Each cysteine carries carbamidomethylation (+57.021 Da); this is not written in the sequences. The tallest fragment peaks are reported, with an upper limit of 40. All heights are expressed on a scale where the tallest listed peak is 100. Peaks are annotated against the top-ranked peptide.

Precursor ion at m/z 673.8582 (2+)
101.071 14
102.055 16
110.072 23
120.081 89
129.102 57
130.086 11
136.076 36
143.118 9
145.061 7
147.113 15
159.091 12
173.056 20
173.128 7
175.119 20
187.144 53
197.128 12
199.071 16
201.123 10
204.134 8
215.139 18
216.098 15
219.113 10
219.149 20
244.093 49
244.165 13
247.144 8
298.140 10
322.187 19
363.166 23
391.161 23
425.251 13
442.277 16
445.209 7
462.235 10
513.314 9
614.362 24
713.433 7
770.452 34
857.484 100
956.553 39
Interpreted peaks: 175.12 (y1), 442.28 (y4), 513.31 (y5), 614.36 (y6), 713.43 (y7), 770.45 (y8), 857.48 (y9), 956.55 (y10), 173.06 (b2), 244.09 (b3), 391.16 (b4), 425.25 (y4-NH3), 145.06 (a2), 216.10 (a3), 363.17 (a4), 173.13 (internal VT-CO), 201.12 (internal VT), 219.11 (internal AF), 219.15 (internal FV-CO), 247.14 (internal FV), 120.08 (Imm-F)
First choice: N[Deamidated]GAFVSGVTAPGIR
Match probability: 0.98
Mods: deamidation on N1 | Chemical formula: C59H95N17O19 | Share of listed intensity explained: 60% | Bonds covered: 10 of 13 | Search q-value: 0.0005 | Protein match: Type III pantothenate kinase (coaX, C7G5P8) | Position in protein: 142-155 | Species: Roseburia intestinalis | Measured neutral mass: 1345.702 Da | Residues the ladder does not order: N1-G2, P11-I13

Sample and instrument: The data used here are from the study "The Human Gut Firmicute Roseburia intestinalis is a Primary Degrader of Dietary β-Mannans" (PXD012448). In terms of species, the sample is from Roseburia intestinalis L1-82. Conditions of this sample: strain: L1-82; genome: PRJNA30005; medium: YCFA with 0.5% acetylated galactoglucomannan; time: mid-exponential phase. Protein cleavage by trypsin. Spectra from Q Exactive, fragmentation method HCD.